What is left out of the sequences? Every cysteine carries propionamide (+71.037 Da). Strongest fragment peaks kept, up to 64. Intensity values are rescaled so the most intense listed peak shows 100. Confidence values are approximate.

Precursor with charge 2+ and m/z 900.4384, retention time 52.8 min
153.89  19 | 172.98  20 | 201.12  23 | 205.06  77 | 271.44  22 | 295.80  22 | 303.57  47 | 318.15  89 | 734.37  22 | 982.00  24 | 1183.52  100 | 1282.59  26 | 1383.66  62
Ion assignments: 318.15 b3, 205.06 b2, 1383.66 y12, 201.12 y2-NH3
Match: GM[Oxidation]LVTVGQLSCYDQAK [probable]
Calculated mass: 1798.8594 Da
Mass error: +1.6 ppm
Backbone bonds with an ion: 3 of 15
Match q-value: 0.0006
Precursor neutral mass: 1798.862 Da

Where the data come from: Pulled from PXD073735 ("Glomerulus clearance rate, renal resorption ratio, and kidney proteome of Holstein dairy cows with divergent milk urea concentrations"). The origin of the sample is Bos taurus. The sample: strain: German Holstein; material: kidney cortex and medulla; medium: total mixed ration, 15% crude protein. Cleaved with trypsin. Acquired on Q Exactive HF.